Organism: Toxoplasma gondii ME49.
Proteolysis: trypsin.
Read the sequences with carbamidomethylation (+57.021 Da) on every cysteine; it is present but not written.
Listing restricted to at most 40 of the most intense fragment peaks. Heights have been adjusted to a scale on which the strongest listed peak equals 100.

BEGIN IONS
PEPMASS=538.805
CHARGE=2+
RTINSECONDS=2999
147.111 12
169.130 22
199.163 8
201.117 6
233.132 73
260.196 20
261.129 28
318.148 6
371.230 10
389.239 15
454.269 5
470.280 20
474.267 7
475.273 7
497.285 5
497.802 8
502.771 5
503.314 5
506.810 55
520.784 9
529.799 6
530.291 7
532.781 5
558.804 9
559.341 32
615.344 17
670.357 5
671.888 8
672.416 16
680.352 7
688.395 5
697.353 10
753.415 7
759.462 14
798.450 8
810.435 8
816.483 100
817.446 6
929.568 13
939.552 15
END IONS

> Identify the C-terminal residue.
Lysine [K].

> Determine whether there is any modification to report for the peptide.
Yes, the peptide is modified: oxidation on M1.

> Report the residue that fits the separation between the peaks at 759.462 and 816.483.
Observed 57.021, residue mass 57.021, matched to glycine (G).

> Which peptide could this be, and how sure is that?
M[Oxidation]LGSLGIELK [99%]

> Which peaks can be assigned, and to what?
m/z 147.111: y1
m/z 233.132: a2
m/z 260.196: y2
m/z 261.129: b2
m/z 318.148: b3
m/z 371.230: y3-H2O
m/z 389.239: y3
m/z 454.269: b5-CH4SO
m/z 529.799: parent-H2O++
m/z 530.291: parent-NH3++
m/z 559.341: y5
m/z 670.357: b7-H2O
m/z 672.416: y6
m/z 753.415: b8-CH4SO
m/z 759.462: y7
m/z 816.483: y8
m/z 929.568: y9